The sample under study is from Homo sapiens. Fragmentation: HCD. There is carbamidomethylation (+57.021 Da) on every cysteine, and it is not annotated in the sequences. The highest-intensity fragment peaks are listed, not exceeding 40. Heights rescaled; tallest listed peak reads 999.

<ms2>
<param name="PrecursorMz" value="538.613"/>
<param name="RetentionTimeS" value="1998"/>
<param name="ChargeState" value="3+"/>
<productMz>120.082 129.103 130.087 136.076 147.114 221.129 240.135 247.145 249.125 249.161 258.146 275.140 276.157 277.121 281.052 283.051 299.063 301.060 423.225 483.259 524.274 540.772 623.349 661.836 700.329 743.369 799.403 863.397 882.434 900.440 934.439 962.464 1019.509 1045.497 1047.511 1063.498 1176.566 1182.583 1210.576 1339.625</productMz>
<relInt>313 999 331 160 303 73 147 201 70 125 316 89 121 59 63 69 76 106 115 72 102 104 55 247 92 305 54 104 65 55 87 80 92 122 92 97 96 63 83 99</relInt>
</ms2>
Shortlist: {"KYLEDRGEVTFEK": 0.99}
Modifications: none
Calculated mass: 1612.8097 Da
Backbone bonds with an ion: 9 of 12
Order taken from the database: L3-E4, R6-E8
Assigned peaks: 147.114: y1; 276.157: y2; 423.225: y3; 524.274: y4; 623.349: y5; 483.259: y8++; 540.772: y9++; 661.836: y11++; 743.369: y12++; 129.103: y1-H2O; 130.087: y1-NH3; 258.146: y2-H2O; 275.140: b2-NH3; 221.129: int TF-CO; 249.125: int TF; 277.121: int FE; 120.082: immonium F; 136.076: immonium Y